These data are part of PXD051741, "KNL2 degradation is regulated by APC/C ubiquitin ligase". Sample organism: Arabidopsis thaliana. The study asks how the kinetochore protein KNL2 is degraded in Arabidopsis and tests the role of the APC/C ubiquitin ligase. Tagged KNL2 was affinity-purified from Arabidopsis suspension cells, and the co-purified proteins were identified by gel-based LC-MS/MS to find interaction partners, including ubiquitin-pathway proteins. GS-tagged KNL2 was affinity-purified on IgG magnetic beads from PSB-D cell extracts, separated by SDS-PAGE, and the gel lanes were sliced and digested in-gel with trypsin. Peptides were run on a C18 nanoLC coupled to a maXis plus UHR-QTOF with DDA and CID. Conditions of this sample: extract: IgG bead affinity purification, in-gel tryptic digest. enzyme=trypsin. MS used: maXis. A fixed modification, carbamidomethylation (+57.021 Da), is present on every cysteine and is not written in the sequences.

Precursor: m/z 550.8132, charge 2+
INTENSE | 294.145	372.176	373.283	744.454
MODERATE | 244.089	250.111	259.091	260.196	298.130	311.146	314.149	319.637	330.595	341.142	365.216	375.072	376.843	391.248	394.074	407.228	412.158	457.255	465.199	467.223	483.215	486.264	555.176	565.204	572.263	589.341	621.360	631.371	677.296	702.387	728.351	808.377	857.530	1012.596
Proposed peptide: ENLIEELLK (0.98)
Modified residues: none | Calculated mass: 1099.6125 Da | Precursor error: -0.6 ppm | Matched intensity: 36% | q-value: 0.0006 | Measured neutral mass: 1099.612 Da | Residues the ladder does not order: E1-N2, L8-K9
Matched peaks: 244.089 [b2], 260.196 [y2], 372.176 [int. IEE], 373.283 [y3], 631.371 [y5], 728.351 [b6], 744.454 [y6], 857.530 [y7]